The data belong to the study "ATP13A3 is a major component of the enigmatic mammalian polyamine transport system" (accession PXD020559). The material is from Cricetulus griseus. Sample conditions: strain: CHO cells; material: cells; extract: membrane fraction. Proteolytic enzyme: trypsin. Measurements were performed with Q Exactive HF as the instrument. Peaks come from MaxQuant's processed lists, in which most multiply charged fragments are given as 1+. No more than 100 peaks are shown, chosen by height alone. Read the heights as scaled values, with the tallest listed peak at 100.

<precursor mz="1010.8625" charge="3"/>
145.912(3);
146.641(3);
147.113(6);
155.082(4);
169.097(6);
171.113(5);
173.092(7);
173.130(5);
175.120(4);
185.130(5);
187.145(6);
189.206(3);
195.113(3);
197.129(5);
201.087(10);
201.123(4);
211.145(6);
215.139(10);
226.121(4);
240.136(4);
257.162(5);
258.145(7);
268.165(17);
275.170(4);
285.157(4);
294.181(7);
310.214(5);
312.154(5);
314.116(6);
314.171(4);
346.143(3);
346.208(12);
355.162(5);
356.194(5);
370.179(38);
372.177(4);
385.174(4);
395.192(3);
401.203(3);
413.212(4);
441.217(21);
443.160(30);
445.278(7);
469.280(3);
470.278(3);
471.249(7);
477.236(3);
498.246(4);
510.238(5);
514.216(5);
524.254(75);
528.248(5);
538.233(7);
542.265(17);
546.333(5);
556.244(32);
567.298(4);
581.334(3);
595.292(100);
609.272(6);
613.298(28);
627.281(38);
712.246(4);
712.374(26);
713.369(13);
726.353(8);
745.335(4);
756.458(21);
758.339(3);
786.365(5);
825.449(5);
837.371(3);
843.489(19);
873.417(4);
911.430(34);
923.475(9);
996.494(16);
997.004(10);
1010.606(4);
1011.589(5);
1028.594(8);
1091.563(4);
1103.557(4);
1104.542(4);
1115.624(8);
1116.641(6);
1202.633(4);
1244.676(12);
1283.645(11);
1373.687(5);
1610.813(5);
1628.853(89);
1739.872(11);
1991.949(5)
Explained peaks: {"147.113": "y1+", "275.170": "y2+", "346.208": "y3+", "445.278": "y4+", "546.333": "y5+", "756.458": "y7+", "843.489": "y8+", "1028.594": "y10+", "1115.624": "y11+", "1244.676": "y12+", "1628.853": "y16+", "1991.949": "y19+", "996.494": "y19++", "1103.557": "y21++", "370.179": "b3+", "441.217": "b4+", "542.265": "b5+", "613.298": "b6+", "712.374": "b7+", "825.449": "b8+", "257.162": "y2-H2O+", "258.145": "y2-NH3+", "1610.813": "y16-H2O+", "1739.872": "y17-H2O+", "524.254": "b5-H2O+", "595.292": "b6-H2O+", "155.082": "internal-AT-H2O", "171.113": "internal-AV", "173.092": "internal-AT", "173.130": "internal-TV-CO", "185.130": "internal-LA", "187.145": "internal-IT-CO", "197.129": "internal-IT-H2O", "201.087": "internal-AE", "201.123": "internal-TV", "211.145": "internal-PL", "215.139": "internal-IT", "477.236": "internal-LFSE", "514.216": "internal-PSAEE", "997.004": "y19++ 13C"}
Proposed peptides:
  C[Pyro-carbamidomethyl]LLATAVITLFSEPSAEESGKSPLTVAQK (prob. 70%)
  another sequence or form (prob. 30%)
Precursor neutral mass: 3029.566 Da